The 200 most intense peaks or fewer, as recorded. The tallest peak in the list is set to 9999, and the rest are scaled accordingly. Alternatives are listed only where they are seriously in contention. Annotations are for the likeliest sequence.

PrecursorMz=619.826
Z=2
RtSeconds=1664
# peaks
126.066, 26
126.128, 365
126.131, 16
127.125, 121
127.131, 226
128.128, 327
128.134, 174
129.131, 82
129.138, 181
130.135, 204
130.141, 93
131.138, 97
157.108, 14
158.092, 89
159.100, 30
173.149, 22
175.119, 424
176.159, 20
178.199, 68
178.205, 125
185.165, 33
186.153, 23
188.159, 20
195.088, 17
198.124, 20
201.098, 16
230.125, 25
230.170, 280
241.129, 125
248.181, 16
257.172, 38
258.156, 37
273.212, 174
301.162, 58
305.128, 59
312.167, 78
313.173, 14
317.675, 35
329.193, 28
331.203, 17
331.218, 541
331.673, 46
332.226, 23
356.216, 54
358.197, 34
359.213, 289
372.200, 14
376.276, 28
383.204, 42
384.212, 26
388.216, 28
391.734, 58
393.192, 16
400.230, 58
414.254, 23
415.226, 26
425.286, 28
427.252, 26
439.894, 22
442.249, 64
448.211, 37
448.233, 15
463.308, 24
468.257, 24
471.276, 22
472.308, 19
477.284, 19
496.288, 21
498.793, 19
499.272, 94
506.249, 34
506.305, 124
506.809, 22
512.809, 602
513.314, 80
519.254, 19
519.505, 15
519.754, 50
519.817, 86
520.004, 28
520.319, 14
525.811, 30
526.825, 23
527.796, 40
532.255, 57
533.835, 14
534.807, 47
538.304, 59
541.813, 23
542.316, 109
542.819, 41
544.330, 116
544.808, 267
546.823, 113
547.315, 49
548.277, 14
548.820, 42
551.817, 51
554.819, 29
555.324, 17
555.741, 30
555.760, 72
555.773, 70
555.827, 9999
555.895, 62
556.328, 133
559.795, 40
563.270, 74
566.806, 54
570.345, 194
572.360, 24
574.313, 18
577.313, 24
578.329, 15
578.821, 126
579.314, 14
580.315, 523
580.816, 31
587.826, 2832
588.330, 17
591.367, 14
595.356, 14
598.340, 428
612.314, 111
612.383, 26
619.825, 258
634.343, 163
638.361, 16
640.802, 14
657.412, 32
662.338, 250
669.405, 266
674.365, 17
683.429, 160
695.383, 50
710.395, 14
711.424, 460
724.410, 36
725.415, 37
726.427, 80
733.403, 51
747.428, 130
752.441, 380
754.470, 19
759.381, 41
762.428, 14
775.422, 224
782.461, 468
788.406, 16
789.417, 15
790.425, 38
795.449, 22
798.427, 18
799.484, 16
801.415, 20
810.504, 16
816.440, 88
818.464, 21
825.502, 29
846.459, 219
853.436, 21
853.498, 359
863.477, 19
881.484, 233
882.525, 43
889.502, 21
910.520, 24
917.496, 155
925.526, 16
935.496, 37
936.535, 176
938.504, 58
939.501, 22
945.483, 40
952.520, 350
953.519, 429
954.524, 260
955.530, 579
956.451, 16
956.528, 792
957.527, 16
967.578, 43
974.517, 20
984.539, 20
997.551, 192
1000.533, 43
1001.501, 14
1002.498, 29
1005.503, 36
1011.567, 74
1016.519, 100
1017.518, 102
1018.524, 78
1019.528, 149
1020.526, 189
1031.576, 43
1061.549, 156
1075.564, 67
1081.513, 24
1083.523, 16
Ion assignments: y1+ +R (175.119), y3+ +AM(+15.99) (393.192), y5+ +IA (577.313), y7+ +GV (733.403), b1+ +(+229.16)-E (359.213), b2+ +M(+15.99) (506.249), b3+ +G (563.270), b4+ +V (662.338), b5+ +I (775.422), b6+ +A (846.459), b7+ +A (917.496), y1-H2O+ (157.108), y1-NH3+ (158.092), y2-CH4SO+ (258.156), y2-NH3+ (305.128), y3-CH4SO+ (329.193), y4-CH4SO+ (400.230), y5-CH4SO+ (513.314), y6-CH4SO+ (612.383), y7-CH4SO+ (669.405), y8-CH4SO+ (816.440), b2-CH4SO+ (442.249), b3-CH4SO+ (499.272), b4-CH4SO+ (598.340), b5-CH4SO+ (711.424), b6-CH4SO+ (782.461), b7-CH4SO+ (853.498), b8-CH4SO+ (1000.533), a1+ (331.218), a4+ (634.343), a5+ (747.428), a6+ (818.464), a7+ (889.502), parent-CH4SO++ (587.826), parent++ (619.825), tag ion (230.170), reporter (126.128), reporter (126.131), reporter (127.125), reporter (127.131), reporter (128.128), reporter (128.134), reporter (129.131), reporter (129.138), reporter (130.135), reporter (130.141), reporter (131.138), parent-CH4SO++ isotope (588.330)
Proposed sequence: (+229.16)-EM(+15.99)GVIAAM(+15.99)R
ID confidence: 90%
Mods: a TMT 6/10/11-plex tag on the N-terminus, oxidation on M2 and oxidation on M8; Monoisotopic mass: 1237.6362 Da; Intensity explained: 34%; Bond coverage: 8 of 8; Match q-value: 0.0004; From protein: Cold shock domain-containing protein E1 (Csde1, Q91W50); Species: Mus musculus; Precursor neutral mass: 1237.637 Da; Residues the ladder does not order: none

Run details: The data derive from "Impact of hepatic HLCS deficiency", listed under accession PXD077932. The material is from Mus musculus. Sample conditions: run type: fraction series; material: liver; genotype: Hlcs floxed; time: 24 h fasted; tmt mix: eGFP-injected control and iCre-injected Hlcs liver knockout; fraction: 9. Proteins were subjected to digestion with trypsin. MS/MS on Orbitrap Fusion Lumos, fragmentation by HCD.